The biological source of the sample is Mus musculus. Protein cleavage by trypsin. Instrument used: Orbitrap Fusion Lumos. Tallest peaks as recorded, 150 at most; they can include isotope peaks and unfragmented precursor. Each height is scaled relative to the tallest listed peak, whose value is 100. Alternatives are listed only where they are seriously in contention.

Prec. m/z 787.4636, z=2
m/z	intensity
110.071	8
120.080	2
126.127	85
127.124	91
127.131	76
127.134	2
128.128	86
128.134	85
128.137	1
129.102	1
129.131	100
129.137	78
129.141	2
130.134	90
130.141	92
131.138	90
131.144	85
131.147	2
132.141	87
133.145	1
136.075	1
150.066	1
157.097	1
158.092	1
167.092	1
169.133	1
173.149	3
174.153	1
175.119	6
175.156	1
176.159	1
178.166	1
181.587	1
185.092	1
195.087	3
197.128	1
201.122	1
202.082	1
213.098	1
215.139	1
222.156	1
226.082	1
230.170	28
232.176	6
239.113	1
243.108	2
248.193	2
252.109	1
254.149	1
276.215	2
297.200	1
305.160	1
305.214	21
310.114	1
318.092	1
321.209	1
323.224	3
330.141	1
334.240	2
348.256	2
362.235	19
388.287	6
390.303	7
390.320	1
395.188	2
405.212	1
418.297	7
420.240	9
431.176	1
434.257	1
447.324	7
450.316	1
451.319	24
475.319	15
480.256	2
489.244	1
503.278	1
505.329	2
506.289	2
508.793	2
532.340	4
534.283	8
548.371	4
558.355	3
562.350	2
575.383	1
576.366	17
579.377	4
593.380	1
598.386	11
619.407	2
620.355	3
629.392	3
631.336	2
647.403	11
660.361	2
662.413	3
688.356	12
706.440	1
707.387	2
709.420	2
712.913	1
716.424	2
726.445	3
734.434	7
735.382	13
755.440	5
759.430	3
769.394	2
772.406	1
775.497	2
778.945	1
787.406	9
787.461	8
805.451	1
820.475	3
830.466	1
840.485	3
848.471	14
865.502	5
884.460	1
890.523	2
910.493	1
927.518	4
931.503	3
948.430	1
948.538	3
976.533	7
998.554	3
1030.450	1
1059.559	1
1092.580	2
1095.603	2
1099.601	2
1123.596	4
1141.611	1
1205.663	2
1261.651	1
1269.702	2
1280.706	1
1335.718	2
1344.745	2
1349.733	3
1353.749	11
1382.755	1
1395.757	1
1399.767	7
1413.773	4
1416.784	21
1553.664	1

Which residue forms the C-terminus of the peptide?
Lysine (K).

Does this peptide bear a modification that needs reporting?
Yes, this peptide has a TMTpro tag on the N-terminus and a TMTpro tag on K9.

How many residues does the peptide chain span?
Residue count: 9.

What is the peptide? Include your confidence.
(tmtpro)-GLTASNQFK(tmtpro) 99%

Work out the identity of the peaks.
Imm-F = 120.080; reporter = 126.127; reporter = 127.124; reporter = 127.131; reporter = 127.134; reporter = 128.128; reporter = 128.134; reporter = 128.137; reporter = 129.131; reporter = 129.137; reporter = 129.141; reporter = 130.134; reporter = 130.141; reporter = 131.138; reporter = 131.144; reporter = 131.147; reporter = 132.141; reporter = 133.145; intact tag = 305.214; int SNQ = 330.141; a(1) = 334.240; b(1) = 362.235; a(2) = 447.324; y(1) = 451.319; b(2) = 475.319; a(3) = 548.371; b(3)-H2O = 558.355; b(3) = 576.366; y(2) = 598.386; a(4) = 619.407; b(4)-H2O = 629.392; b(4) = 647.403; a(5) = 706.440; y(3)-NH3 = 709.420; b(5)-H2O = 716.424; y(3) = 726.445; b(5) = 734.434; parent-NH3^2 = 778.945; parent^2 = 787.461; b(6)-H2O = 830.466; y(4) = 840.485; b(6) = 848.471; y(5)-NH3 = 910.493; y(5) = 927.518; a(7) = 948.538; b(7) = 976.533; y(6) = 998.554; a(8) = 1095.603; y(7) = 1099.601; b(8) = 1123.596

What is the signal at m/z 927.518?
The ion at m/z 927.518 is y(5), corresponding to the last 5 residues (SNQFK), charge 1+.

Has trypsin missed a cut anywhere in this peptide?
No, none.

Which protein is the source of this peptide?
FERM, ARHGEF and pleckstrin domain-containing protein 1 (Farp1, F8VPU2), residues 795 to 803.

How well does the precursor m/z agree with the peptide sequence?
With a calculated m/z of 787.4633, the error comes to +0.4 ppm.